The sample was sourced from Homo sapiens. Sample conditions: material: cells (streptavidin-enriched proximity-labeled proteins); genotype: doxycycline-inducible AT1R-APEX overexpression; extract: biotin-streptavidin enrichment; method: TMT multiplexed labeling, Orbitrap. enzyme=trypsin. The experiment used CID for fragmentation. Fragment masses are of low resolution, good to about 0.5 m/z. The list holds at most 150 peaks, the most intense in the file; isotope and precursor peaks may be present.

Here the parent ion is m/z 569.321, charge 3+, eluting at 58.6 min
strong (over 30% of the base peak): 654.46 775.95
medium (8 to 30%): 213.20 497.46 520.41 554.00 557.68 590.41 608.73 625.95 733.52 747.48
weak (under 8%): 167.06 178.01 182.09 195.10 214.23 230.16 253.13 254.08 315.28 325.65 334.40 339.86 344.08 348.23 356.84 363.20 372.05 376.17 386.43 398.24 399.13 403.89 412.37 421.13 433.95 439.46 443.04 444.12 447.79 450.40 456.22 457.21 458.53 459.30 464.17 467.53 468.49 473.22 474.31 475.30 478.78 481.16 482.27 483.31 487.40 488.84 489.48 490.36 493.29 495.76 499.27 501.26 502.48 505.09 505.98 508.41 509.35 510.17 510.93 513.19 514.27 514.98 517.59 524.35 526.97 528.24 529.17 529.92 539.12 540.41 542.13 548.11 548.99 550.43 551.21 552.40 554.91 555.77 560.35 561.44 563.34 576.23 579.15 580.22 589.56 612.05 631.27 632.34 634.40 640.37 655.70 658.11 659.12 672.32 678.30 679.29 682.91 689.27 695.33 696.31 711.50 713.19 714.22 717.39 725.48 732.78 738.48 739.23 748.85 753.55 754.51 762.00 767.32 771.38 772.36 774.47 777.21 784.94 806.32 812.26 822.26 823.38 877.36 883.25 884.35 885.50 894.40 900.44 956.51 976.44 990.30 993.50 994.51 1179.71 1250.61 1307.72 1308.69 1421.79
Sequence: [TMT6plex]-RIPVQAVWAGWGH [99%]
Theoretical neutral mass: 1704.9415 Da
Explained intensity: 53%
Bonds covered: 9 of 12
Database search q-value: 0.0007
Neutral mass: 1704.941 Da
Stretches of unproven order: R1-P3, V4-Q5
What each peak is: b12++ (775.95) | b10++ (654.46) | b11++ (747.48) | b9++ (625.95) | b8++ (590.41) | b7++ (497.46) | y2 (213.20) | y4 (456.22) | y5 (526.97) | b6++ (447.79) | y6 (713.19) | b7 (993.50) | b5++ (412.37) | y10++ (555.77) | b10 (1307.72) | y3 (399.13) | precursor-H2O+++ (563.34) | y2-H2O (195.10) | b7 iso1 (994.51) | y6 iso1 (714.22) | b10 iso1 (1308.69) | y4 iso1 (457.21)